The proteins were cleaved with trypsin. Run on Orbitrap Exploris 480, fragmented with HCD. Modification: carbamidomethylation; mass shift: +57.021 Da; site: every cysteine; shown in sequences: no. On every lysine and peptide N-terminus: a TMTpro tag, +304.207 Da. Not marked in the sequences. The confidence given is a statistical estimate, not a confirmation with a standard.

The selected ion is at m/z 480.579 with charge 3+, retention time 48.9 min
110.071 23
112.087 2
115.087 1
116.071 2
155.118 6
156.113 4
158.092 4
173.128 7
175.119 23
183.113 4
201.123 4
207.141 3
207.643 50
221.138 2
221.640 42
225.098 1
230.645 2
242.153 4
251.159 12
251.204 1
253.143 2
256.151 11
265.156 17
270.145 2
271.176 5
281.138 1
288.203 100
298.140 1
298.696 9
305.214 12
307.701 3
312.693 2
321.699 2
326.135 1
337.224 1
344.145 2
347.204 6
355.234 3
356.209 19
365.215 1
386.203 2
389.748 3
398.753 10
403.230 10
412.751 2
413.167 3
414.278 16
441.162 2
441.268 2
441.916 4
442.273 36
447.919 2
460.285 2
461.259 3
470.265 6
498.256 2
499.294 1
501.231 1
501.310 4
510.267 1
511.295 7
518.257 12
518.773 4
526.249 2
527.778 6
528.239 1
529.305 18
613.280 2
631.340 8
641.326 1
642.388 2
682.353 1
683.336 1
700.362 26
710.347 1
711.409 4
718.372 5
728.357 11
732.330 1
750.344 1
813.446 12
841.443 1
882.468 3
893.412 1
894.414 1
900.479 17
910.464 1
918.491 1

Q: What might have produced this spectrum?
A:
#1 HSLS[Phospho]LDDIR - firm, 99%

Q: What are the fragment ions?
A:
m/z 110.071: immonium H
m/z 112.087: immonium R-NH3
m/z 158.092: y1-NH3
m/z 173.128: SL-CO internal
m/z 175.119: y1
m/z 183.113: SL-H2O internal
m/z 201.123: SL internal
m/z 221.640: b1^2
m/z 256.151: b2-H2O^2
m/z 265.156: b2^2
m/z 271.176: y2-NH3
m/z 288.203: y2
m/z 305.214: whole tag
m/z 312.693: b3-H2O^2
m/z 321.699: b3^2
m/z 344.145: LDD internal
m/z 356.209: b4-H3PO4^2
m/z 386.203: y3-NH3
m/z 403.230: y3
m/z 412.751: b5-H3PO4^2
m/z 414.278: a1
m/z 442.273: b1
m/z 447.919: precursor-H3PO4^3
m/z 470.265: b6-H3PO4^2
m/z 501.231: y4-NH3
m/z 501.310: a2
m/z 511.295: b2-H2O
m/z 518.257: y4
m/z 527.778: b7-H3PO4^2
m/z 529.305: b2
m/z 631.340: y5
m/z 642.388: b3
m/z 700.362: y6-H3PO4
m/z 711.409: b4-H3PO4
m/z 813.446: y7-H3PO4
m/z 893.412: y7-H2O
m/z 894.414: y7-H2O isotope
m/z 900.479: y8-H3PO4

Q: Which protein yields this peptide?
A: FERM domain-containing protein 6 (FRMD6, Q96NE9), residues 541 to 549.

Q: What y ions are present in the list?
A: y1, y2, y3, y4 and y5.